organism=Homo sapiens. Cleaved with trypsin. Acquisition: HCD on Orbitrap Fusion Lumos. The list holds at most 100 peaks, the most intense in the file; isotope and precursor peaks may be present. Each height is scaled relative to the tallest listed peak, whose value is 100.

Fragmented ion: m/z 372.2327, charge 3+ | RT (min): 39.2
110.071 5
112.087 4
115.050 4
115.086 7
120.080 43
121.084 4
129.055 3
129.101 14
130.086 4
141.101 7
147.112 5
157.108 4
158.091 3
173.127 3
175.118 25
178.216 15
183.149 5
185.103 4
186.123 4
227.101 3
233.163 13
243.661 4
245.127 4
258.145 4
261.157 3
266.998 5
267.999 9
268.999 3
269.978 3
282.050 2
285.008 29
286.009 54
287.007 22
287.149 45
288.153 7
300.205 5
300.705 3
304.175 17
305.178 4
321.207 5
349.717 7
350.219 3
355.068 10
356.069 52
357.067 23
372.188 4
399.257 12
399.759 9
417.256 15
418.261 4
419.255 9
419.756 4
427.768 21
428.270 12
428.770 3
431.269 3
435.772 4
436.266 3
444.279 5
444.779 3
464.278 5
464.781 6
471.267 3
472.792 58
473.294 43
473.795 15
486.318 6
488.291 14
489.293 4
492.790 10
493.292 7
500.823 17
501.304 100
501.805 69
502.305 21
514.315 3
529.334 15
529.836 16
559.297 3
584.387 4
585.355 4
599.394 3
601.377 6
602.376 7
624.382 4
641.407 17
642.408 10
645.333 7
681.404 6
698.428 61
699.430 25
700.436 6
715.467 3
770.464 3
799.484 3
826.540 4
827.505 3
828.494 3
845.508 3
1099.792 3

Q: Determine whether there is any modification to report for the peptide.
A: Yes. To be listed: a diglycine remnant of ubiquitin on K7.

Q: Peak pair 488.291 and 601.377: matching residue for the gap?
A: A residue mass of 113.084, that of leucine or isoleucine (L/I), matches the observed gap of 113.086.

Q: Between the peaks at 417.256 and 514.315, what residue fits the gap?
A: Spacing 97.059 -> proline (P), residue mass 97.053.

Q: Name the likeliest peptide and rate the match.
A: LFRPLAK[GG]R (confident, 99%)

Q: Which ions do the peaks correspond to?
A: 112.087 (imm(R-NH3)), 120.080 (imm(F)), 121.084 (imm(F) 13C), 157.108 (y1-H2O), 158.091 (y1-NH3), 175.118 (y1), 233.163 (a2), 261.157 (b2), 349.717 (b6^2+), 350.219 (b6^2+ 13C), 399.257 (b3-H2O), 417.256 (b3), 418.261 (b3 13C), 419.255 (y6-NH3^2+), 419.756 (y6-NH3^2+ 13C), 427.768 (y6^2+), 428.270 (y6^2+ 13C), 428.770 (y6^2+ 13C2), 471.267 (y3-NH3), 486.318 (a4), 488.291 (y3), 489.293 (y3 13C), 492.790 (y7-NH3^2+), 493.292 (y7-NH3^2+ 13C), 501.304 (y7^2+), 501.805 (y7^2+ 13C), 502.305 (y7^2+ 13C2), 514.315 (b4), 601.377 (y4), 681.404 (b6-NH3), 698.428 (b6), 699.430 (b6 13C), 700.436 (b6 13C2)

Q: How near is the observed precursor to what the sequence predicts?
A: Calc. m/z 372.2330, error -0.7 ppm.

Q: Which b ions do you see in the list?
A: b2, b3, b4 and b6.

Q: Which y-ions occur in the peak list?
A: y1, y3, y4, y6 and y7.

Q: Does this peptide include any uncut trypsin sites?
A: Count: 0.